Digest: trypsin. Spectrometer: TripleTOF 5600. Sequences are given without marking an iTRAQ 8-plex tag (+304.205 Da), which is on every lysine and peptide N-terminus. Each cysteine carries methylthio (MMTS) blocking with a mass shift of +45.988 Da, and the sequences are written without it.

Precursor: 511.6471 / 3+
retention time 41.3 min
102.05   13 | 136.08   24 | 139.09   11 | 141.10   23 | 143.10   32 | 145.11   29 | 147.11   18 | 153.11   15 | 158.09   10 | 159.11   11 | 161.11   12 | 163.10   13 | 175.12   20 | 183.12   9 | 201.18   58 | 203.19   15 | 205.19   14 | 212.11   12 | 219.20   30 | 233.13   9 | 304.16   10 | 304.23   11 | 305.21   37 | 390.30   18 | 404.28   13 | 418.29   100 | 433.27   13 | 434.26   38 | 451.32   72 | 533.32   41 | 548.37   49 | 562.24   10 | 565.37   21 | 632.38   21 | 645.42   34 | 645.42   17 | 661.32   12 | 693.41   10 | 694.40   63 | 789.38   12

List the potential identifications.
{"IFEPPPPK": "99%"}

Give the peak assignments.
y1	451.32
y2	548.37
y3	645.42
b1	418.29
b2	565.37
b3	694.40
a1	390.30
imm. E	102.05
intact tag	305.21

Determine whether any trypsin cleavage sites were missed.
None were missed.

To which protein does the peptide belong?
ATP-dependent RNA helicase DHX15 (DHX15, O43143), residues 400 to 407.

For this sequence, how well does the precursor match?
We calculate m/z 511.6481, so the error is -1.9 ppm.

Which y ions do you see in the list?
y1, y2 and y3.